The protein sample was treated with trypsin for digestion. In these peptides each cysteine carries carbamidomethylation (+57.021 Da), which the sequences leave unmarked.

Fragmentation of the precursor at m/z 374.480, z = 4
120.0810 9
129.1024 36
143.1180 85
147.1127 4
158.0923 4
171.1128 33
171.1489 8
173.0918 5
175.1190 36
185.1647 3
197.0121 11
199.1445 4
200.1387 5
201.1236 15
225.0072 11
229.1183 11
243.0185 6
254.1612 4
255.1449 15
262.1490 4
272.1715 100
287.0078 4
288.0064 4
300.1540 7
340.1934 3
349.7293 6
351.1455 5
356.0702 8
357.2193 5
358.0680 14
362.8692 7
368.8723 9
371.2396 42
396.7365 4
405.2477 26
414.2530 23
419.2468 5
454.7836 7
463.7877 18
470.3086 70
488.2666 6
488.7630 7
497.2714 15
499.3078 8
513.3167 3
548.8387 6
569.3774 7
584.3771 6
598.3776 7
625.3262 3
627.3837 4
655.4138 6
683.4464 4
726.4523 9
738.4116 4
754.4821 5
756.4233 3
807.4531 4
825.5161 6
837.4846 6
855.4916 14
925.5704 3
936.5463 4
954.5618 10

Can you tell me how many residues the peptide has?
14 residues long.

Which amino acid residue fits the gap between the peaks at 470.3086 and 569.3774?
Taking the difference yields 99.0688, in agreement with valine (V), residue mass 99.0684.

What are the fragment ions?
175.1190 y1; 272.1715 y2; 371.2396 y3; 470.3086 y4; 569.3774 y5; 598.3776 y11 2+; 171.1128 b2; 300.1540 b3; 158.0923 y1-NH3; 254.1612 y2-H2O; 255.1449 y2-NH3; 454.7836 y8-NH3 2+; 143.1180 a2; 171.1489 int(VV-CO); 199.1445 int(VV); 200.1387 int(AK); 201.1236 int(VE-CO); 229.1183 int(VE)

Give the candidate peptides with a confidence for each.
{"AVEAAKKDLVVVPR": "99%"}

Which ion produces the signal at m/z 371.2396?
That's y3 at m/z 371.2396, in other words the last 3 residues (VPR), charge 1+.

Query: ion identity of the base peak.
Peak at m/z 272.1715, assigned y2: the last 2 residues (PR), charge 1+.

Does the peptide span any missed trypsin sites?
2 skipped, after K6 and K7.